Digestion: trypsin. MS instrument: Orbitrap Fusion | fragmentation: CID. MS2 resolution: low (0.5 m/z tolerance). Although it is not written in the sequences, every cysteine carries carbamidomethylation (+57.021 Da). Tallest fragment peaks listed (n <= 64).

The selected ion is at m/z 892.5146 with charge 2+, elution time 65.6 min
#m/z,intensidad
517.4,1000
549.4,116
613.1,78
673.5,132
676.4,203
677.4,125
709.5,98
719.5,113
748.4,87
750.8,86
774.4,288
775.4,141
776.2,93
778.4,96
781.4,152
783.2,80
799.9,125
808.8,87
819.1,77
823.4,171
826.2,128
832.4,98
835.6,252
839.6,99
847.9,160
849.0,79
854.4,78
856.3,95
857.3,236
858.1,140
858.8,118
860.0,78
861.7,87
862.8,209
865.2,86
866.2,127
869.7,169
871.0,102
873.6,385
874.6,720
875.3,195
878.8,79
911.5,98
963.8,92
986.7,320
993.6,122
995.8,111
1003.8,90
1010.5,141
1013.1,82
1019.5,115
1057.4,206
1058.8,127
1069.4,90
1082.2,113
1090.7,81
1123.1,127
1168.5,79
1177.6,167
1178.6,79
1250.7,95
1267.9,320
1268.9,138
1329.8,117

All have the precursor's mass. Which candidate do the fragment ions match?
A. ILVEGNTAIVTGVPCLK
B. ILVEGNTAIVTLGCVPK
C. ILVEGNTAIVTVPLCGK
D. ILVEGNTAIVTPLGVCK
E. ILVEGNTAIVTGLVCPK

Option: A; peptide: ILVEGNTAIVTGVPCLK. Matched b and y ions: 12 for A, 9 for B, 9 for C, 9 for D and 10 for E.

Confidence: 0.99
Labelled peaks: y4 (517.4) | y6 (673.5) | b7-H2O (709.5) | y7 (774.4) | y7 iso1 (775.4) | y8 (873.6) | b9 (911.5) | y9 (986.7) | b12 (1168.5) | b13 (1267.9) | b13 iso1 (1268.9) | y13 (1329.8)